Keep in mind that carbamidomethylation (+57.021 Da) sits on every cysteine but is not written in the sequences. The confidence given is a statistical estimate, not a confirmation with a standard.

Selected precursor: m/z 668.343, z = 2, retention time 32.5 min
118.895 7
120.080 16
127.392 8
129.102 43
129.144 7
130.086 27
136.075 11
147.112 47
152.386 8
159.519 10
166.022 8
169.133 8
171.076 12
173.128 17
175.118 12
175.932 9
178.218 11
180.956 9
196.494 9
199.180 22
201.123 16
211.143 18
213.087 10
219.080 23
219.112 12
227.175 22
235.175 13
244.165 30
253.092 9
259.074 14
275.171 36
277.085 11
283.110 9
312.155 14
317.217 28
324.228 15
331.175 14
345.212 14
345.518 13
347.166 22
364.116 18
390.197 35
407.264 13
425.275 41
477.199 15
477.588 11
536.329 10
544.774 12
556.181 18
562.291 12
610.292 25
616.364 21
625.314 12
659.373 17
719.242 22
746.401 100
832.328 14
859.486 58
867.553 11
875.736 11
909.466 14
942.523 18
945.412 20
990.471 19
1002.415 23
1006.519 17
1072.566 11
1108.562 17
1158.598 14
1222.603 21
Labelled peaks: 129.102 = y1-H2O, 130.086 = y1-NH3, 147.112 = y1, 173.128 = a2, 201.123 = b2, 312.155 = b3-H2O, 317.217 = y3, 364.116 = int. SEM(ox), 477.199 = b4, 659.373 = y6, 746.401 = y7, 859.486 = y8, 942.523 = y9-CH4SO, 1006.519 = y9, 1158.598 = y11-CH4SO, 1222.603 = y11
Putative peptide: ISEM(ox)ISNEVGIK, probability 0.99
Elemental formula: C56H98N14O21S
Explained intensity: 36%
Protein's organism: Flavobacterium johnsoniae
Neutral mass: 1334.671 Da

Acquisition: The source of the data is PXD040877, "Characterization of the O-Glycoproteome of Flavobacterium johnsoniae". The sample under study is from Flavobacterium johnsoniae UW101. Sample details: strain: UW101; extract: SDS-PAGE gel bands, trypsin digest. The sample was digested using trypsin. Mass spectrometer: Orbitrap Fusion Lumos.